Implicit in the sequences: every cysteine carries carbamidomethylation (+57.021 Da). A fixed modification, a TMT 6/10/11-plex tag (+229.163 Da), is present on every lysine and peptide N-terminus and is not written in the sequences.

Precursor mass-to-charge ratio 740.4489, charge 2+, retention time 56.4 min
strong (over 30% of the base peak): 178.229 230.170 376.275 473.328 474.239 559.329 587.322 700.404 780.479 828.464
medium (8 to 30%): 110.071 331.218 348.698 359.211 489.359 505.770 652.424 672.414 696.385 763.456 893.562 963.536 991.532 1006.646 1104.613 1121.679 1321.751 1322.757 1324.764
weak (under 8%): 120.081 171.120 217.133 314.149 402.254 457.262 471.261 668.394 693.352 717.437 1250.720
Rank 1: EDLIQYLK
Certainty: strong, 90%
Lower-ranked matches: none found
Mods: only the fixed ones; Matched intensity: 67%; Backbone bonds with an ion: 7 of 7; Protein match: Cytochrome c, testis-specific (Cyct, P10715); Precursor neutral mass: 1478.883 Da; Order not shown by the fragments: none
Ion assignments:
  230.170 cleaved tag
  331.218 a1
  359.211 b1
  376.275 y1
  474.239 b2
  489.359 y2
  559.329 a3
  587.322 b3
  652.424 y3
  672.414 a4
  700.404 b4
  763.456 y4-NH3
  780.479 y4
  828.464 b5
  893.562 y5
  963.536 a6
  991.532 b6
  1006.646 y6
  1104.613 b7
  1121.679 y7

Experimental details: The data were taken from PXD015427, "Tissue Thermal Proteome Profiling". Species of origin: Rattus norvegicus. The proteins underwent trypsin digestion. Spectra from Q Exactive, fragmentation method HCD.